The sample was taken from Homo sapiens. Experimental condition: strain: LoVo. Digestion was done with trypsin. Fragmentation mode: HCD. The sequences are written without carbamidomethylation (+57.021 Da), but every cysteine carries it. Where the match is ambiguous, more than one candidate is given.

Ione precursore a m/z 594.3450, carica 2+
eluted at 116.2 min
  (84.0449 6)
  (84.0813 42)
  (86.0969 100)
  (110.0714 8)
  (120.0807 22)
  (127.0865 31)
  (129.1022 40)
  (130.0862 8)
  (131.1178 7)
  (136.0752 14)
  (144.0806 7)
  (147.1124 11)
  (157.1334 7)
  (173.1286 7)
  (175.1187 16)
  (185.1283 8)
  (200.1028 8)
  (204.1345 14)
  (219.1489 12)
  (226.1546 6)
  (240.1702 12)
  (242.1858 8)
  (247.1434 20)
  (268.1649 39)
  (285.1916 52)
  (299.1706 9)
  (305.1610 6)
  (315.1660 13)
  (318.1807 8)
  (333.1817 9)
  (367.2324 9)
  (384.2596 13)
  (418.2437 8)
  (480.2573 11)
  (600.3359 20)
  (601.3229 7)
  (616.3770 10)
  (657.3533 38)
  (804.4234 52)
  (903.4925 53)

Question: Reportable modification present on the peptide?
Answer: Yes: carbamylation on the N-terminus.

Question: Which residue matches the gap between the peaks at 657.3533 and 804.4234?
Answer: It works out to 147.0701, which fits phenylalanine (F) (residue mass 147.0684).

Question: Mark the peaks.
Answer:
147.1124  y1 +K
204.1345  y2 +G
600.3359  y6
657.3533  y7 +G
804.4234  y8 +F
903.4925  y9 +V
285.1916  b2 +[Carbamyl]-IK
384.2596  b3 +V
130.0862  y1-NH3
315.1660  y3-H2O
268.1649  b2-NH3
367.2324  b3-NH3
129.1022  a1
219.1489  internal-VF-CO
247.1434  internal-VF
84.0449  imm(E-H2O)
84.0813  imm(K-NH3)
86.0969  imm(L/I)
120.0807  imm(F)

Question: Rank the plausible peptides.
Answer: [Carbamyl]-IKVFGPGIEGK, 99%